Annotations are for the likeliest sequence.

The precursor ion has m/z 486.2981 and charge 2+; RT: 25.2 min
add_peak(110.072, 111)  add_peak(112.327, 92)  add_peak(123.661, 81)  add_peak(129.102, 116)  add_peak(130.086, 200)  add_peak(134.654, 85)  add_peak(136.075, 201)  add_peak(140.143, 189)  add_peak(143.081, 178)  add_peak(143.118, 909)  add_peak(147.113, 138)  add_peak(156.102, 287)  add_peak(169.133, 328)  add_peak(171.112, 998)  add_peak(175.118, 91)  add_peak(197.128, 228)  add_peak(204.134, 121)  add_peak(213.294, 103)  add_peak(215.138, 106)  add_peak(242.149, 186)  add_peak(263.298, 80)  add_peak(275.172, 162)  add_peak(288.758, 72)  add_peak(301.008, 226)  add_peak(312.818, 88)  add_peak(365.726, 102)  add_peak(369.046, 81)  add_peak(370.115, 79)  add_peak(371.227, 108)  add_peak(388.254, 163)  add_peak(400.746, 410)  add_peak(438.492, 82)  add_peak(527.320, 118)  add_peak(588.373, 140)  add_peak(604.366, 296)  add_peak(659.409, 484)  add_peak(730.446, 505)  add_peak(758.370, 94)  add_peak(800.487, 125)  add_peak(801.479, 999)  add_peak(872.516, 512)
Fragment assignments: y1-H2O+ (129.102); y1-NH3+ (130.086); internal AA (143.081); a2+ (143.118); y1+ (147.113); b2+ (171.112); y2+ (204.134); b3+ (242.149); y3+ (275.172); y7++ (365.726); y4-NH3+ (371.227); y4+ (388.254); y5+ (588.373); y6+ (659.409); y7+ (730.446); y8+ (801.479); y9+ (872.516)
Possible sequences:
* VAAAAK[Lactyl]LAGK [probable]
Mods: lactylation on K6
Chemical formula: C43H78N12O13
Cleavages seen: 9 of 9
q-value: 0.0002

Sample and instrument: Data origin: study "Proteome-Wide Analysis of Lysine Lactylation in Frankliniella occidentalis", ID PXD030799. Sample: Frankliniella sp. BIOUG14947-G11. Sample conditions: material: whole insect; extract: anti-lactyllysine immunoaffinity enrichment. The proteins were cleaved with trypsin. Fragment spectra were generated by HCD and measured on Q Exactive HF.